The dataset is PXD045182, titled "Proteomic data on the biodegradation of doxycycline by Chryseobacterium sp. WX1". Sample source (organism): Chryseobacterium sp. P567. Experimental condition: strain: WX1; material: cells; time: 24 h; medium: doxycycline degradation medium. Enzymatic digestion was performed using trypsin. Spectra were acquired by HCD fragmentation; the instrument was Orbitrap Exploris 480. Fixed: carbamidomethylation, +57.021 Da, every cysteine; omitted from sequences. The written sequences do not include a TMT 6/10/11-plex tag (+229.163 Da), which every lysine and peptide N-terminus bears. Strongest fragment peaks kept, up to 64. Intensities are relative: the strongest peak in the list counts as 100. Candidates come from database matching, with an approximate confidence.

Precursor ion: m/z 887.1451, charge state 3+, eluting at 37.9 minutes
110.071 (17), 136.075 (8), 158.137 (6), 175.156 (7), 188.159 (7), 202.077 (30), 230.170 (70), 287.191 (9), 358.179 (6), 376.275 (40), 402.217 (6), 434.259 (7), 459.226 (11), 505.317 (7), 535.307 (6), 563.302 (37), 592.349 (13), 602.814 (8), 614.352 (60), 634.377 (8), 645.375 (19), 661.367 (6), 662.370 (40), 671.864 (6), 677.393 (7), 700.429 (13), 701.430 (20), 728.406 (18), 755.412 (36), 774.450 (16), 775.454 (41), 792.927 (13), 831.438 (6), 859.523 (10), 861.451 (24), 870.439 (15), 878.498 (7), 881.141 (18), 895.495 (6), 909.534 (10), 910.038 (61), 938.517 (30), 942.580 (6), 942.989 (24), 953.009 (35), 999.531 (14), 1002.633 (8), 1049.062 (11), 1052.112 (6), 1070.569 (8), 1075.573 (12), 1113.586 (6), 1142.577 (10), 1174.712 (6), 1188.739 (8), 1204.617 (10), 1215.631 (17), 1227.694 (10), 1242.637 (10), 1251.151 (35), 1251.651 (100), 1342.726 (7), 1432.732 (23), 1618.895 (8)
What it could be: {"GFEVIYHELDKDYSEK": "firm"}
Modifications: only the fixed ones
Elemental formula: C114[13C]12H190N23[15N]3O36
Precursor error: -0.6 ppm
Share of listed intensity explained: 60%
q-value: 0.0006
Protein: Ribonuclease Z (rnz, A0A411DLG1)
Residues the ladder does not order: none
Peak identities: Imm-H = 110.071, Imm-Y = 136.075, intact tag = 230.170, b1 = 287.191, y1 = 376.275, b2 = 434.259, y2 = 505.317, a3 = 535.307, b3 = 563.302, y3 = 592.349, b8^2 = 602.814, y6^2 = 614.352, a4 = 634.377, b4 = 662.370, y7^2 = 671.864, y8^2 = 728.406, y4 = 755.412, b5 = 775.454, y9^2 = 792.927, y10^2 = 861.451, y5 = 870.439, p-H2O^3 = 881.141, b11^2 = 895.495, b6 = 938.517, y11^2 = 942.989, b12^2 = 953.009, y12^2 = 999.531, y13^2 = 1049.062, b7 = 1075.573, y14^2 = 1113.586, b15^2 = 1142.577, b8 = 1204.617, y6 = 1227.694, y7 = 1342.726, b10 = 1432.732